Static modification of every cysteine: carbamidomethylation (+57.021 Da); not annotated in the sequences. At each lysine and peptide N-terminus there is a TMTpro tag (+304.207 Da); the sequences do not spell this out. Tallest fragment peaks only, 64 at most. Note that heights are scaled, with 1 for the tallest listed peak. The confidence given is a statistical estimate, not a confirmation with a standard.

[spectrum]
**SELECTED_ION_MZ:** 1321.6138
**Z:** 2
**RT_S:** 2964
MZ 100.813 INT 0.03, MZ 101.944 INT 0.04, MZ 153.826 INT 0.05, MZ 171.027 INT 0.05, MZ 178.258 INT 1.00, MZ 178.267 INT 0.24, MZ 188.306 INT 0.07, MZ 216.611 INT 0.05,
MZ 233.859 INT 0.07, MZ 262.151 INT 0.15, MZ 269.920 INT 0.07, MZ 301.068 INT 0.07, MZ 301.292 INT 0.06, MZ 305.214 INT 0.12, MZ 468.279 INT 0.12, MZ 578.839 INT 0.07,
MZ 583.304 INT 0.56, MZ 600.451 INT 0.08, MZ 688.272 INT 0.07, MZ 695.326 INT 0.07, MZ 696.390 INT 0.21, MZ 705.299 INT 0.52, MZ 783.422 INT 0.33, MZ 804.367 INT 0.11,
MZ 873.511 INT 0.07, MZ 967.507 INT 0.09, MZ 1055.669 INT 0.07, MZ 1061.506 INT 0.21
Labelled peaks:
262.15,y2 +SR
705.30,y6
804.37,y7 +V
1061.51,y10 +SAV
468.28,b1 +Y
583.30,b2 +D
696.39,b3 +I
783.42,b4 +S
967.51,b6 +PS
688.27,y6-NH3
305.21,whole tag
Sequences that fit:
1. YDISPSPESEGDSAVVPGCESR 90%
Theoretical neutral mass: 2641.2138 Da
Error: -0.3 ppm
Intensity explained: 54%
Bonds covered: 9 of 21
From protein: Beta-taxilin (Txlnb, Q8VBT1)
Location: 634-655
Taxon: Mus musculus
Observed mass: 2641.213 Da

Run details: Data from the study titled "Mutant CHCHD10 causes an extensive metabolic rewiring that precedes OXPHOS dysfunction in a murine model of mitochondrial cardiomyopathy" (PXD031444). Organism of origin: Mus musculus. Recorded for this sample: material: heart. Digestion of the proteins employed trypsin. Spectra were acquired by HCD fragmentation; the instrument was Orbitrap Fusion Lumos.